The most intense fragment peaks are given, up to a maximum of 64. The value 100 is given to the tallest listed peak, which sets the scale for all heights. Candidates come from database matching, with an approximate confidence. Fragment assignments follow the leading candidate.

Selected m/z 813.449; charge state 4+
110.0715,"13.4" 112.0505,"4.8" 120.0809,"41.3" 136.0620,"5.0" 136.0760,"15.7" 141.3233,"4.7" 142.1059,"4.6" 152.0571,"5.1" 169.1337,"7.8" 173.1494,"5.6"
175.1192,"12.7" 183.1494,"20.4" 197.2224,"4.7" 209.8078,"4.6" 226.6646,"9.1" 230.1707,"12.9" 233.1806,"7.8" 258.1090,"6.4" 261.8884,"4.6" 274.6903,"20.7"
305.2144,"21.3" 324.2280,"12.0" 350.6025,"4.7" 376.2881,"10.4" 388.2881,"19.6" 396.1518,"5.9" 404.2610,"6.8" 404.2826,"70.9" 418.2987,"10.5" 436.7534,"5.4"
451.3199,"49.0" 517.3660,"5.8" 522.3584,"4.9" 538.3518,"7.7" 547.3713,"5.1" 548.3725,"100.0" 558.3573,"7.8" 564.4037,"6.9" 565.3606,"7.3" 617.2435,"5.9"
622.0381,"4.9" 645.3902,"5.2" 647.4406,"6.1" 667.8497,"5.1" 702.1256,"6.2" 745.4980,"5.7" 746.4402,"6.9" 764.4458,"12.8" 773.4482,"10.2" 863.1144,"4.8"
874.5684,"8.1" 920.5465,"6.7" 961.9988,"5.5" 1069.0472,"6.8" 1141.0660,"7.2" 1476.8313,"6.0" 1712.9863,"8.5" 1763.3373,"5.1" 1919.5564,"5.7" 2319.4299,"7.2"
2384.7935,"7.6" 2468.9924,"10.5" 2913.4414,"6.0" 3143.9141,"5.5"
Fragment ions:
| m/z | ion |
|---|---|
| 451.32 | y1 |
| 548.37 | y2 |
| 274.69 | y2^2 |
| 647.44 | y3 |
| 324.23 | y3^2 |
| 404.28 | b1 |
| 558.36 | b3 |
| 645.39 | b4 |
| 773.45 | b5 |
| 1141.07 | b18^2 |
| 376.29 | a1 |
| 396.15 | int. EEH |
| 110.07 | imm H |
| 120.08 | imm F |
| 136.08 | imm Y |
| 305.21 | intact tag |
Plausible peptides:
#1 (tmtpro)-VPGSQLTLGYMEEHGFTEPILVPK(tmtpro), probability 90%
Theoretical neutral mass: 3249.7605 Da | Cleavages seen: 8 of 23 | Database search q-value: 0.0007 | Protein match: Lysine-specific demethylase PHF2 (PHF2, O75151) | Protein positions: 108-131 | Taxon: Homo sapiens | Measured neutral mass: 3249.767 Da

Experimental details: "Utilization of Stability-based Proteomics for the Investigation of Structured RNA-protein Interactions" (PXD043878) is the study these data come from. Taxonomy: Homo sapiens. Digestion enzyme: trypsin. Setup: Orbitrap Exploris 480, HCD.